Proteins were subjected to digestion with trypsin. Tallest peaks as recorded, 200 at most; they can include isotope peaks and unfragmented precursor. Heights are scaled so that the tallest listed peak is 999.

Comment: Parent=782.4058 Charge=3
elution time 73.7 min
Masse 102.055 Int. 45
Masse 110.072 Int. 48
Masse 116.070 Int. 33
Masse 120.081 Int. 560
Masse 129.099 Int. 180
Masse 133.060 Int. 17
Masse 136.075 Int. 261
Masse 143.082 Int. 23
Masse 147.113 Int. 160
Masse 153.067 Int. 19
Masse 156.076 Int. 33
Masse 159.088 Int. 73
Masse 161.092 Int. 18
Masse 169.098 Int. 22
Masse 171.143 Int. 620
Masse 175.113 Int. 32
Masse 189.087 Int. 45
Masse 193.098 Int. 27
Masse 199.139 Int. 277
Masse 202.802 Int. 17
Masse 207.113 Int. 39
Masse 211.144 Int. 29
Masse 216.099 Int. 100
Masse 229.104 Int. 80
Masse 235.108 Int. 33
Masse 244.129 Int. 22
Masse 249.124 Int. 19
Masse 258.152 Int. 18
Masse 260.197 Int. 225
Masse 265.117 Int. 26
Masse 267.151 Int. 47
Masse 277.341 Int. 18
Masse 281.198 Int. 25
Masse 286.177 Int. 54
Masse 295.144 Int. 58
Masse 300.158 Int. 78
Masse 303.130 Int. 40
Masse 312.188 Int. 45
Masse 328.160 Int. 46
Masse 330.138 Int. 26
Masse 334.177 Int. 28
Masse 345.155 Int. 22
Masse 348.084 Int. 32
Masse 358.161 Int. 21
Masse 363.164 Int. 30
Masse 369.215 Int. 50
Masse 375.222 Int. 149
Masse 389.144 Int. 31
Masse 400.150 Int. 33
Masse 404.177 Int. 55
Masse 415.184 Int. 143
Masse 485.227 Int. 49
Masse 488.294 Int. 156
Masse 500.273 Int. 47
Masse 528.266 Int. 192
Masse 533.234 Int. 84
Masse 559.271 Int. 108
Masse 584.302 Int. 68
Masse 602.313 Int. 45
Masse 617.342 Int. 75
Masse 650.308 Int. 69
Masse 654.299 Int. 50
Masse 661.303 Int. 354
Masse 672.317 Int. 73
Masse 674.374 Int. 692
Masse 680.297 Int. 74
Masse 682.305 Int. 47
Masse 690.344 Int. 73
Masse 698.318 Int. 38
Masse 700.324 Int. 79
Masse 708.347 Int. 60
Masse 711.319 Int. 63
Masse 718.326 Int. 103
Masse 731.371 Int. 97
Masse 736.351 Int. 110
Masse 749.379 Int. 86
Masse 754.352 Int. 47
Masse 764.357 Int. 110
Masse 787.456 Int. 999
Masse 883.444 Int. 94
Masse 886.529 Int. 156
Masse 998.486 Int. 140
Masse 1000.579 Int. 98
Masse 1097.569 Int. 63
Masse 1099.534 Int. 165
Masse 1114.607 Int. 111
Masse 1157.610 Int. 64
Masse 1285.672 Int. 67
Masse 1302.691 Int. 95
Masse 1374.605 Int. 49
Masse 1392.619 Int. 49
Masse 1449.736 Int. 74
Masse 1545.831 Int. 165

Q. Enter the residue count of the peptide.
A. Its length is 21 residues.

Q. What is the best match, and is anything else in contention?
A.
* VVSTNTFFFSTNNVIGEIDIK: 99%

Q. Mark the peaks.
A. 102.055 imm E; 120.081 imm F; 147.113 y1; 161.092 ST-CO internal; 189.087 ST internal; 207.113 FS-CO internal; 216.099 TN internal; 235.108 FS internal; 249.124 TF internal; 260.197 y2; 267.151 FF-CO internal; 286.177 b3; 295.144 FF internal; 303.130 STN internal; 328.160 NNV internal; 330.138 TNN internal; 345.155 NTF-H2O internal; 358.161 EID internal; 363.164 NTF internal; 369.215 b4-H2O; 375.222 y3; 404.177 STNT internal; 415.184 GEID internal; 584.302 b6-H2O; 602.313 b6; 617.342 y5; 674.374 y6; 731.371 b7-H2O; 749.379 b7; 787.456 y7; 886.529 y8; 1000.579 y9; 1097.569 y10-NH3; 1114.607 y10; 1285.672 y12-NH3; 1302.691 y12; 1449.736 y13

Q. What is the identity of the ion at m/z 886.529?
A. The peak at m/z 886.529 belongs to y8, i.e. the last 8 residues (VIGEIDIK), charge 1+.

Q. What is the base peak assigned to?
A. m/z 787.456 = y7; the last 7 residues (IGEIDIK), charge 1+.

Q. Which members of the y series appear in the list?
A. y1, y2, y3, y5, y6, y7, y8, y9, y10, y12 and y13.

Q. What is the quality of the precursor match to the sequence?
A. The calculated m/z comes out at 782.4056, for an error of +0.2 ppm.